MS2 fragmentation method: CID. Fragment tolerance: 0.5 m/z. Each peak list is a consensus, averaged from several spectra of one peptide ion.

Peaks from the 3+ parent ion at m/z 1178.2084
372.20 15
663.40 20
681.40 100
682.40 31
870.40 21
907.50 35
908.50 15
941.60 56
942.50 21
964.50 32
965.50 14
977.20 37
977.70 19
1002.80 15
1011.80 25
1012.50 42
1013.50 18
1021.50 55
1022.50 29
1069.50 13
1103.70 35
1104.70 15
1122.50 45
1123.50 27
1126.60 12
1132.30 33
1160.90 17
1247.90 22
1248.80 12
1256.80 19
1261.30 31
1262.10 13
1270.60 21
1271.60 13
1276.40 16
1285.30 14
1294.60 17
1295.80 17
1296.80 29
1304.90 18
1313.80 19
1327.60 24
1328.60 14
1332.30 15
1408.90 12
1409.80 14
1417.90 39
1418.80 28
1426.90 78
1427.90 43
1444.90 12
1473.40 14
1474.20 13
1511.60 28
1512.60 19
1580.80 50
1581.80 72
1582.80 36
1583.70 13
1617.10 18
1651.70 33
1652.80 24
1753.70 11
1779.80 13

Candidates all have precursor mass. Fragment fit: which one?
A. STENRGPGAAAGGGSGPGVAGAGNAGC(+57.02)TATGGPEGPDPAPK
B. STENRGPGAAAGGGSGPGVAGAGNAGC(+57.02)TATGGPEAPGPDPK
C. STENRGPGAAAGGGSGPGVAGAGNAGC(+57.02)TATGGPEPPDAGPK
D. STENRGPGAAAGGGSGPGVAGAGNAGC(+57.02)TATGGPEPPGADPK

Candidate C.

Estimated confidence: secure, 99%
Annotated peaks: 681.40 [y7]; 1426.90 [b34++]; 941.60 [y21++]; 1021.50 [y11]; 1580.80 [b19]; 1122.50 [y12]; 1012.50 [b11]; 1417.90 [b34-H2O++]; 977.20 [y22++]; 907.50 [y9]; 1103.70 [y25++]; 1132.30 [y26++]; 1651.70 [b20]; 964.50 [y10]; 682.40 [y7 iso1]; 1261.30 [y30++]; 1022.50 [y11 iso1]; 1296.80 [y31++]; 1511.60 [y16]; 1123.50 [y12 iso1]; 1011.80 [b25++]; 1327.60 [b16]; 1652.80 [b20 iso1]; 870.40 [b9]; 1270.60 [b15]; 663.40 [y7-H2O]; 1256.80 [b30++]; 1512.60 [y16 iso1]; 1313.80 [b32++]; 1617.10 [b38++]; 1013.50 [b11 iso1]; 1294.60 [y14]; 1332.30 [y32++]; 372.20 [y4]; 908.50 [y9 iso1]; 1328.60 [b16 iso1]; 1285.30 [b31++]; 965.50 [y10 iso1]; 1473.40 [y36++]; 1779.80 [b22]; 1069.50 [b12]; 1271.60 [b15 iso1]; 1126.60 [b13]; 1444.90 [y35++]; 1753.70 [y19]